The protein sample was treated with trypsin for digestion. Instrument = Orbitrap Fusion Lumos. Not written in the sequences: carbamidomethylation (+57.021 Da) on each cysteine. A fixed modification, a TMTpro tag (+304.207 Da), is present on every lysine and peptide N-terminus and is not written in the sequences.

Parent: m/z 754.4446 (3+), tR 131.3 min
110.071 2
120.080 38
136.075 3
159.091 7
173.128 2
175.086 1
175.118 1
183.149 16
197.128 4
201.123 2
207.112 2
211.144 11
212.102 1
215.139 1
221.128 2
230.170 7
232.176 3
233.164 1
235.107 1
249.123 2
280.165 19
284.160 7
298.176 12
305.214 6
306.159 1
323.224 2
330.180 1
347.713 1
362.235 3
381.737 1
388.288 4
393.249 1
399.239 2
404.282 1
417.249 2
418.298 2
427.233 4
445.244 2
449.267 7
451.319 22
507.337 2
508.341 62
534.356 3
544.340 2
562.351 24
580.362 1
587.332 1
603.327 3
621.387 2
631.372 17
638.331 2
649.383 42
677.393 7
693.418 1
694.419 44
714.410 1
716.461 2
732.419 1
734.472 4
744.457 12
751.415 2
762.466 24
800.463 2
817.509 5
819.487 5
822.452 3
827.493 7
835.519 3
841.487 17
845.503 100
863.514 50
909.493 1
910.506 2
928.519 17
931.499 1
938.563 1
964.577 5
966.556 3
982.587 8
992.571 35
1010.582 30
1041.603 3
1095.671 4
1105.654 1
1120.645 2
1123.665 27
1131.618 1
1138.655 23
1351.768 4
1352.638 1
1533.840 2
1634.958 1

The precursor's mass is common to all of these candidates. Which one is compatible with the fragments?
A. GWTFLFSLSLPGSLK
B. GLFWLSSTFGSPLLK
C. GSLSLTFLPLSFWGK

C, GSLSLTFLPLSFWGK.

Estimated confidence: very strong
Interpreted peaks: 451.319 -> y1; 508.341 -> y2; 694.419 -> y3; 347.713 -> y3^2+; 841.487 -> y4; 928.519 -> y5; 1041.603 -> y6; 1138.655 -> y7; 362.235 -> b1; 449.267 -> b2; 562.351 -> b3; 649.383 -> b4; 762.466 -> b5; 863.514 -> b6; 1010.582 -> b7; 1123.665 -> b8; 677.393 -> y3-17; 910.506 -> y5-18; 1120.645 -> y7-18; 544.340 -> b3-18; 631.372 -> b4-18; 744.457 -> b5-18; 845.503 -> b6-18; 992.571 -> b7-18; 1105.654 -> b8-18; 534.356 -> a3; 621.387 -> a4; 734.472 -> a5; 835.519 -> a6; 982.587 -> a7; 1095.671 -> a8; 173.128 -> SL-28 internal; 183.149 -> LP-28 internal; 197.128 -> LT-18 internal; 201.123 -> SL internal; 207.112 -> SF-28 internal; 211.144 -> LP internal; 215.139 -> LT internal; 221.128 -> TF-28 internal; 235.107 -> SF internal; 249.123 -> TF internal; 280.165 -> PLS-18 internal; 298.176 -> PLS internal; 445.244 -> PLSF internal; 120.080 -> Imm-F; 159.091 -> Imm-W; 305.214 -> tag ion
Probable second peptide in the scan: MMAIAPNVTVMVGELVGAR/3 at m/z 755.08, with 175.118 -> y1; 638.331 -> b3; 751.415 -> b4; 800.463 -> y8; 822.452 -> b5; 931.499 -> y9; 1131.618 -> y11